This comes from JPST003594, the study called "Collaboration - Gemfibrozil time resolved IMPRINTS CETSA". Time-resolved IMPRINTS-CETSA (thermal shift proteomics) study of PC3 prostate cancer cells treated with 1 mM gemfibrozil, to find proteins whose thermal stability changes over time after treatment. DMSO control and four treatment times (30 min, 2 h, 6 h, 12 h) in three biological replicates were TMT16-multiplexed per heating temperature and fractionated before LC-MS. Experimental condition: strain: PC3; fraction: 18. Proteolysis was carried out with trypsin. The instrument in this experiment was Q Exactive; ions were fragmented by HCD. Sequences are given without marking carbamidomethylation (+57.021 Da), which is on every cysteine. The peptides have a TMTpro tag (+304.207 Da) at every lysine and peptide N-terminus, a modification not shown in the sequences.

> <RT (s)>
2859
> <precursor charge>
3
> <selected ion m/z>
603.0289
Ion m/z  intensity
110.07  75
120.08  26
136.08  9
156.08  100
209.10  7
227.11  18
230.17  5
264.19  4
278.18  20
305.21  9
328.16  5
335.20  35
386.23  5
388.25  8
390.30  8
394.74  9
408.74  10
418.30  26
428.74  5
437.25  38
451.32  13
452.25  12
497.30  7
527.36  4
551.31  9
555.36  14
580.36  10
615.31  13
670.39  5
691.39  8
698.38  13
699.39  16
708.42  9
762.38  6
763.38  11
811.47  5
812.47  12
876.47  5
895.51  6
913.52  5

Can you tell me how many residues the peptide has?
Peptide length = 10 residues.

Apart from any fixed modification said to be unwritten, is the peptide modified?
No, none to report.

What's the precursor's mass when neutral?
The neutral mass is 1806.065 Da, from (m/z − 1.00728) × 3.

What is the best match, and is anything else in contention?
IHNFGLIQEK (99%)

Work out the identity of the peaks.
110.07	H immonium
120.08	F immonium
278.18	b2++
305.21	cleaved tag
335.20	b3++
390.30	a1
408.74	b4++
418.30	b1
428.74	b5-NH3++
437.25	b5++
451.32	y1
527.36	a2
555.36	b2
580.36	y2
691.39	y3-NH3
708.42	y3